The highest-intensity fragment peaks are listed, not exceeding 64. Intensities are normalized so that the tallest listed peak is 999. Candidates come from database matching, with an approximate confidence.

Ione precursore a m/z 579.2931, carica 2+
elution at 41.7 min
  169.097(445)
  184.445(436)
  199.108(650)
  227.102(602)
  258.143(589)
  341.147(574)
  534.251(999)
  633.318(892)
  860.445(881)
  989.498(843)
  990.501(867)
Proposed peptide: APENIVSGNEK
Posterior probability: 90%
Other possibilities: nothing close
Mods: none
Theoretical neutral mass: 1156.5724 Da
Cleavages seen: 4 of 10
Protein: Glycine--tRNA ligase beta subunit (glyS, Q9I7B8)
Protein's organism: Pseudomonas aeruginosa
Precursor neutral mass: 1156.572 Da
Order not fixed by the main ion series: A1-P2, N4-I5, S7-K11
Peak identities:
- b2, 169.097
- internal PE-CO, 199.108
- internal PE, 227.102
- y2-H2O, 258.143
- internal PEN, 341.147
- y5, 534.251
- y6, 633.318
- y8, 860.445

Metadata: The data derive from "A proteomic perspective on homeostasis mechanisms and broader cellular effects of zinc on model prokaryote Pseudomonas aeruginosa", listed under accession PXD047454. Source organism: Pseudomonas aeruginosa PAO1. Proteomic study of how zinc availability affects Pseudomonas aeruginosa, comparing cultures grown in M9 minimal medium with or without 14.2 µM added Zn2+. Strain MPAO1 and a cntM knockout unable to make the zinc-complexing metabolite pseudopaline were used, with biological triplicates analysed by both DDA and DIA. Conditions of this sample: material: cells; medium: M9 minimal medium; time: 16 h (mid-log phase). The peptides come from proteins digested with trypsin. Acquired on Q Exactive.